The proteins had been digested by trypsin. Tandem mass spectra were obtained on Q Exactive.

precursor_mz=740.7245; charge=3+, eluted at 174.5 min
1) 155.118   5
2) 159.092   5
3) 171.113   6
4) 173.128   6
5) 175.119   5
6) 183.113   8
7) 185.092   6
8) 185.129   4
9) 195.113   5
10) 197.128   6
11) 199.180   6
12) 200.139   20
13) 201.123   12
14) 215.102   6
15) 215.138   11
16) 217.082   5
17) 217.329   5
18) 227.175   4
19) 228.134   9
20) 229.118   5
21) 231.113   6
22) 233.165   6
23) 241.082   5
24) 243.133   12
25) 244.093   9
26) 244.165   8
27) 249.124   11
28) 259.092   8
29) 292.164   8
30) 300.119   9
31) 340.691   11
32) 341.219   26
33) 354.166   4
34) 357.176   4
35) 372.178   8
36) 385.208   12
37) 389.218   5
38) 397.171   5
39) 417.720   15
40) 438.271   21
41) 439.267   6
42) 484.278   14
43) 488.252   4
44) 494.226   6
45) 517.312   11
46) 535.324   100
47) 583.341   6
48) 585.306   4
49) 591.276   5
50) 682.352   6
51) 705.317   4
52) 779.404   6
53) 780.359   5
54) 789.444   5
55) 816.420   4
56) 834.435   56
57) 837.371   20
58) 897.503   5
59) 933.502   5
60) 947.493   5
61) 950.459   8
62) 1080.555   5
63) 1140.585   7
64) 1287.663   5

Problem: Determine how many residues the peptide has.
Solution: It has 21 residues.

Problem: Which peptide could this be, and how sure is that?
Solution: GLVDVVSNIDQFVPSDPPPPK
Match confidence: almost certain
Alternative assignments: none found

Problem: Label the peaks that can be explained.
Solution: b2 at 171.113, int PS at 185.092, int PP at 195.113, int VP at 197.128, int NI-CO at 200.139, int ID-CO at 201.123, int VD at 215.102, int NI at 228.134, int ID at 229.118, int DQ at 244.093, y2 at 244.165, int PPP at 292.164, int PSD at 300.119, y3 at 341.219, int IDQ at 357.176, b4 at 385.208, int PPPP at 389.218, int PSDP at 397.171, y8++ at 417.720, y4 at 438.271, b5 at 484.278, int PSDPP at 494.226, y5 at 535.324, b6 at 583.341, int PSDPPP at 591.276, y8-H2O at 816.420, y8 at 834.435, b9 at 897.503, y9 at 933.502, b11 at 1140.585, b12 at 1287.663